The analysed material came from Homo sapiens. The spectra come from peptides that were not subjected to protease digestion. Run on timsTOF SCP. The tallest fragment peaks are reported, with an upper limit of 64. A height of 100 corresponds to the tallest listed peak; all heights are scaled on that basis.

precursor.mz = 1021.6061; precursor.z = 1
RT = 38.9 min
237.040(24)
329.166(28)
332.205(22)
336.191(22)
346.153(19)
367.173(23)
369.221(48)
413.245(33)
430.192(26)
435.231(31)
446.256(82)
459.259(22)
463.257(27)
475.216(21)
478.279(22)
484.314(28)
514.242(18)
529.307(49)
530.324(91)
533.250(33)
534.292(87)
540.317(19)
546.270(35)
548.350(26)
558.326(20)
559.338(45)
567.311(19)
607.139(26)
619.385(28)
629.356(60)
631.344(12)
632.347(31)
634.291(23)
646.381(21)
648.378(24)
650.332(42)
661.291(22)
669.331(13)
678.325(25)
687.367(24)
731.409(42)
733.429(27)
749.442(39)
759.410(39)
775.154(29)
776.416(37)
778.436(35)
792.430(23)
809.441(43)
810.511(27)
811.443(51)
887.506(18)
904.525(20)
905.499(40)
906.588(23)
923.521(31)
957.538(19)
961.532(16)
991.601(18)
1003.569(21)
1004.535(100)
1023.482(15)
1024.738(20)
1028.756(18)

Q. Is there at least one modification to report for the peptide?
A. None to report.

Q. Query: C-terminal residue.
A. It is valine (V).

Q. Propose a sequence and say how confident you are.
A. VLYSIAEKV
Certainty: almost certain

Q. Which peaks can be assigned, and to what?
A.
m/z 446.26: y4
m/z 559.34: y5
m/z 646.38: y6
m/z 809.44: y7
m/z 463.26: b4
m/z 776.42: b7
m/z 904.53: b8
m/z 792.43: y7-NH3
m/z 905.50: y8-NH3
m/z 558.33: b5-H2O
m/z 629.36: b6-H2O
m/z 887.51: b8-NH3
m/z 1003.57: precursor-H2O
m/z 1004.54: precursor-NH3
m/z 435.23: internal YSIA

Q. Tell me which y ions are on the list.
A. y4, y5, y6 and y7.

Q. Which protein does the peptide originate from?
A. Thioredoxin-like protein 4A (TXNL4A, P83876), residues 44 to 52.